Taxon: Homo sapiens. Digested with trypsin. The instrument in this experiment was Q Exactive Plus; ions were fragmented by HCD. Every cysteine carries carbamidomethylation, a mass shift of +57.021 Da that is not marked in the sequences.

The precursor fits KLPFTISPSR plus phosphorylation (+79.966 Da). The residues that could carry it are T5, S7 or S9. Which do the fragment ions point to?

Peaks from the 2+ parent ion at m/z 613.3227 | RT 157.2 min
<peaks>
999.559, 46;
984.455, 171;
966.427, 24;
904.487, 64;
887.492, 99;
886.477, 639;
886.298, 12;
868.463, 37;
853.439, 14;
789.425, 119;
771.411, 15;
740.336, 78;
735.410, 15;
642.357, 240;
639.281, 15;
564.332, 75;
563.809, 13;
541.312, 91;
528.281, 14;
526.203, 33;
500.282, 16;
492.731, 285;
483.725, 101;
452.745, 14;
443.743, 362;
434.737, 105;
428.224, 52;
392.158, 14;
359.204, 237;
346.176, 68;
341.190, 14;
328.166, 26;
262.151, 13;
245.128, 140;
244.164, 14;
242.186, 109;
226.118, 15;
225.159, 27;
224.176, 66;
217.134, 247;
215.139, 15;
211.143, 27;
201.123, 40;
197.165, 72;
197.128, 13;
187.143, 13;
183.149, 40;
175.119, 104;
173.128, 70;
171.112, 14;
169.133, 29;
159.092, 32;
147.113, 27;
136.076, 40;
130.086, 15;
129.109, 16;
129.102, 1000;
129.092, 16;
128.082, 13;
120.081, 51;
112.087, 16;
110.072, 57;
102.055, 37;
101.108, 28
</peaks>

The site is S7, and the peptide is written KLPFTIS[+79.9663]PSR. The signal assigned to y4 at 526.203 and y5 at 639.281 is compatible with S7 and not with T5. It is S7, and not S9, that fits y2 at 262.151 and y3 at 359.204.

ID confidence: firm
Peaks accounted for: 101.108 a1, 112.087 imm(R-NH3), 120.081 imm(F), 175.119 y1, 183.149 int LP-CO, 187.143 int TI-CO, 197.128 int TI-H2O, 211.143 int LP, 215.139 int TI, 217.134 int PF-CO, 224.176 b2-H2O, 225.159 b2-NH3, 242.186 b2, 245.128 int PF, 262.151 y2, 328.166 int PFT-H2O, 341.190 y3-H2O, 346.176 int PFT, 359.204 y3, 428.224 y4-H3PO4, 443.743 y8-H3PO4^2, 483.725 y8-H2O^2, 492.731 y8^2, 500.282 y9-H3PO4^2, 526.203 y4, 541.312 y5-H3PO4, 564.332 parent-H3PO4^2, 639.281 y5, 642.357 y6-H3PO4, 740.336 y6, 789.425 y7-H3PO4, 886.477 y8-H3PO4, 984.455 y8, 999.559 y9-H3PO4